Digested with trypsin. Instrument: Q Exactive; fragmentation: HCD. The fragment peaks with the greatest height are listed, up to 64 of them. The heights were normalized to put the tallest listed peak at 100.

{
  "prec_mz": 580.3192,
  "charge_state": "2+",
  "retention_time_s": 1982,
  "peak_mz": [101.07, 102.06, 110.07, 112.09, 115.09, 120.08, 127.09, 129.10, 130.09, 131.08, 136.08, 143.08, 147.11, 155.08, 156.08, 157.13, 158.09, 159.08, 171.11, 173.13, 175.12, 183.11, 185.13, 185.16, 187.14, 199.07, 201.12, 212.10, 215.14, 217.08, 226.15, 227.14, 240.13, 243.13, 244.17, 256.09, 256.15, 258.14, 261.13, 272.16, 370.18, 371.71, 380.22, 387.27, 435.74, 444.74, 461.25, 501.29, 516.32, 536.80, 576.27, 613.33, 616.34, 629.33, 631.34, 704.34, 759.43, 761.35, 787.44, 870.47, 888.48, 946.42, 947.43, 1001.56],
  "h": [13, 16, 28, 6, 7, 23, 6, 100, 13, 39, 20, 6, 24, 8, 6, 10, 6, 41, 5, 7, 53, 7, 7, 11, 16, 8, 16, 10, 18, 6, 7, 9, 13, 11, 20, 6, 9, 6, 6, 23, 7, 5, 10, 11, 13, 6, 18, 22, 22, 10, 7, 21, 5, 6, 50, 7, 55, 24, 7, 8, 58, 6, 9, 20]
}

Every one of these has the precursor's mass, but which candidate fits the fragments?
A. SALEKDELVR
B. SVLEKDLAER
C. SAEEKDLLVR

Answer: A

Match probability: 99%
Annotation:
175.12: y1
387.27: y3
516.32: y4
631.34: y5
759.43: y6
380.22: y6++
888.48: y7
444.74: y7++
1001.56: y8
501.29: y8++
536.80: y9++
159.08: b2
272.16: b3
158.09: y1-NH3
613.33: y5-H2O
371.71: y6-NH3++
870.47: y7-H2O
435.74: y7-H2O++
256.15: b5-H2O++
131.08: a2
244.17: a3
157.13: internal AL-CO
185.13: internal AL
215.14: internal LE-CO
240.13: internal EK-H2O
243.13: internal LE
258.14: internal EK
102.06: imm(E)
112.09: imm(R-NH3)